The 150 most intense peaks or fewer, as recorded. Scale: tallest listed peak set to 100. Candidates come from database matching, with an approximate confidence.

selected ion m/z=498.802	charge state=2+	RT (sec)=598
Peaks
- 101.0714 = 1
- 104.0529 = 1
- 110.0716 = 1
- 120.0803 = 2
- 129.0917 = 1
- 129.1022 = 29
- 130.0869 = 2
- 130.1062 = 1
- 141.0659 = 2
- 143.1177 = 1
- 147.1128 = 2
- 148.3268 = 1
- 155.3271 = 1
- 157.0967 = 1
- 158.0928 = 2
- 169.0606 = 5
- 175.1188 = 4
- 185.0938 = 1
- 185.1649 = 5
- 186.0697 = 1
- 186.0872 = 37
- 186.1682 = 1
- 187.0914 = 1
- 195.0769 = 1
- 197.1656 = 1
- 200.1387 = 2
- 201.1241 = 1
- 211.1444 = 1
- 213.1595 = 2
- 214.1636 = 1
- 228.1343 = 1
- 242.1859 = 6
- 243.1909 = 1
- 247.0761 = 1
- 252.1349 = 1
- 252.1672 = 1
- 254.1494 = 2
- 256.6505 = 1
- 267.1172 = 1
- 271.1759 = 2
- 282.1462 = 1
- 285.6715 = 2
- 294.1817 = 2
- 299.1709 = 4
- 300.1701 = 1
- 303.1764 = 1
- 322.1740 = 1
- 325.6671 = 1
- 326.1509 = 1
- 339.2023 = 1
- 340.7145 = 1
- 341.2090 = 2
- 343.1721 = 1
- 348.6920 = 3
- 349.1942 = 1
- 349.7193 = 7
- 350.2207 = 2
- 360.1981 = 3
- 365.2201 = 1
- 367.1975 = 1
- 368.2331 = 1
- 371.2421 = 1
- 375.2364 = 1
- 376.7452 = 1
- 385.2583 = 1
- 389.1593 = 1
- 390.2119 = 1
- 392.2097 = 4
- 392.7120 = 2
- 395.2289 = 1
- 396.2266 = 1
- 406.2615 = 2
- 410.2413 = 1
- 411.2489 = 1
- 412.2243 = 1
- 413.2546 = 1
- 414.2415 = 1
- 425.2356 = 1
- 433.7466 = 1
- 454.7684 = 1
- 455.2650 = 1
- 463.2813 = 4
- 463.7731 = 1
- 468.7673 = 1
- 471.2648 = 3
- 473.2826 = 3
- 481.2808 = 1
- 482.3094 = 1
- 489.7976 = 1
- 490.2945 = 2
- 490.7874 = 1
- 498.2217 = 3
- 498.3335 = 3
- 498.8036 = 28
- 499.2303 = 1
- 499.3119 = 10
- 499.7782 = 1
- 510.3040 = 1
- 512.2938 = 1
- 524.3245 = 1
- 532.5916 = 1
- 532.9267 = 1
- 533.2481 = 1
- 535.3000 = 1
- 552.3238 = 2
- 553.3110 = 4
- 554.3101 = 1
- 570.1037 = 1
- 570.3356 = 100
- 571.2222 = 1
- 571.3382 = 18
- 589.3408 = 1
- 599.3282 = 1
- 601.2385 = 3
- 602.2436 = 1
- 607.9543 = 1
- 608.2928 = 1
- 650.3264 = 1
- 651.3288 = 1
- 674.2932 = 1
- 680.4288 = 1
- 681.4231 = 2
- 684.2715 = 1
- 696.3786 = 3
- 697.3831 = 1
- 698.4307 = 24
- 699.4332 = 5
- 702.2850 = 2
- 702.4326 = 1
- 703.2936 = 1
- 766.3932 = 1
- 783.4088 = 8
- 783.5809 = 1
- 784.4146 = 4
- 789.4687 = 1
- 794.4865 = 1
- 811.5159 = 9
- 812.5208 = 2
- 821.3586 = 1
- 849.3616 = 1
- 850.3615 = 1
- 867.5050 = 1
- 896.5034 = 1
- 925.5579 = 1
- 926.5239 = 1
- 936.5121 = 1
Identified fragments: 101.0714 [immonium Q]; 158.0928 [a2]; 169.0606 [b2-NH3]; 175.1188 [y1]; 186.0872 [b2]; 187.0914 [b2 M+1]; 200.1387 [internal NI-CO]; 211.1444 [internal PL]; 228.1343 [internal NI]; 242.1859 [internal IK]; 243.1909 [internal IK M+1]; 254.1494 [b5-NH3++]; 271.1759 [a3]; 282.1462 [b3-NH3]; 285.6715 [y5++]; 299.1709 [b3]; 303.1764 [y2]; 339.2023 [b7-NH3++]; 341.2090 [y6-NH3++]; 343.1721 [y3-NH3]; 349.7193 [y6++]; 350.2207 [y6++ M+1]; 360.1981 [y3]; 396.2266 [internal PLGQ]; 406.2615 [y7++]; 410.2413 [b4-NH3]; 411.2489 [b4-NH3 M+1]; 454.7684 [y8-NH3++]; 463.2813 [y8++]; 473.2826 [y4]; 489.7976 [precursor-H2O++]; 498.8036 [precursor++]; 524.3245 [b5]; 553.3110 [y5-NH3]; 554.3101 [y5-NH3 M+1]; 570.3356 [y5]; 571.3382 [y5 M+1]; 698.4307 [y6]; 699.4332 [y6 M+1]; 794.4865 [y7-NH3]; 811.5159 [y7]; 812.5208 [y7 M+1]; 925.5579 [y8]
Interpretation: ANIKPLGQR
Reliability: 99%
Modifications: none; Elemental formula: C43H77N15O12; Matched intensity: 66%; Bonds covered: 8 of 8; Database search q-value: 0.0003; From protein: Co-chaperonin GroES (groES, B2UKV7); Protein's organism: Akkermansia muciniphila; Order not fixed by the main ion series: none
Probable second peptide in the scan: RCEPDTFK, 2+, precursor 498.23. Ions: 147.1128 [y1]; 294.1817 [y2]; 389.1593 [b3]; 395.2289 [y3]; 601.2385 [b5]; 702.2850 [b6]; 849.3616 [b7]

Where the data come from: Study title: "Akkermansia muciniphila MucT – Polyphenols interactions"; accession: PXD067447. The sample was sourced from Akkermansia muciniphila ATCC BAA-835. Experimental condition: strain: MucT (ATCC BAA-835); material: cells; medium: basal medium; treatment: vehicle control; time: 12 h. The peptides result from digestion with trypsin. The mass spectrometer used was Orbitrap Exploris 480, with HCD as the fragmentation method.